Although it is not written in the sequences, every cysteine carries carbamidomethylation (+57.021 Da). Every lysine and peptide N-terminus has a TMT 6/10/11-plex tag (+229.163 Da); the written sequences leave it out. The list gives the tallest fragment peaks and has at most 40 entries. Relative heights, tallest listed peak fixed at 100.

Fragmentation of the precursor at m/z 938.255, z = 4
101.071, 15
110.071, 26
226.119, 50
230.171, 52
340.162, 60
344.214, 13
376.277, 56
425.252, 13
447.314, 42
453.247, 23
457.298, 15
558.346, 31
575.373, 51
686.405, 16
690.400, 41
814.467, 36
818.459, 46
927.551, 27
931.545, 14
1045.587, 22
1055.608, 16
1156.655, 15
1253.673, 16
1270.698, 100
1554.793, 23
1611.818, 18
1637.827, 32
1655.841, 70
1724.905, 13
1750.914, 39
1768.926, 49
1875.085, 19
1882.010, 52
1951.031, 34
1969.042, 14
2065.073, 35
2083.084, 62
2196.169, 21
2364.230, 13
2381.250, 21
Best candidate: NLTQQLQTTCHTLLSNIQGVPQNIQDQAK
Reliability: near certain
Not ruled out: -
Mods: only the fixed ones; Molecular formula: C154[13C]8H271N45[15N]2O52S; Share of listed intensity explained: 95%; Bonds covered: 24 of 28; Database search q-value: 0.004; Protein: Perilipin-2 (PLIN2, Q99541); Organism: Homo sapiens; Observed mass: 3748.991 Da; Stretches of unproven order: T9-H11, Q18-G19, P21-Q22
Peak assignments:
* 101.071 = immonium Q
* 110.071 = immonium H
* 226.119 = internal PQ
* 230.171 = intact tag
* 340.162 = internal PQN
* 344.214 = b1+
* 376.277 = y1+
* 447.314 = y2+
* 453.247 = internal PQNI
* 457.298 = b2+
* 558.346 = b3+
* 575.373 = y3+
* 686.405 = b4+
* 690.400 = y4+
* 814.467 = b5+
* 818.459 = y5+
* 927.551 = b6+
* 931.545 = y6+
* 1045.587 = y7+
* 1055.608 = b7+
* 1156.655 = b8+
* 1253.673 = y9-NH3+
* 1270.698 = y9+
* 1554.793 = b11+
* 1637.827 = b12-H2O+
* 1655.841 = b12+
* 1750.914 = b13-H2O+
* 1768.926 = b13+
* 1882.010 = b14+
* 1951.031 = b15-H2O+
* 1969.042 = b15+
* 2065.073 = b16-H2O+
* 2083.084 = b16+
* 2196.169 = b17+
* 2364.230 = b19-NH3+
* 2381.250 = b19+

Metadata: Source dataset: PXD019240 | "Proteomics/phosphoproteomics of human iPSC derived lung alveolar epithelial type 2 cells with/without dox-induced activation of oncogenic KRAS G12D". The sample comes from Homo sapiens. Protein cleavage by trypsin. The spectra were recorded on Q Exactive HF-X. Processing: isotope clusters collapsed and converted to charge 1; other peaks left as measured.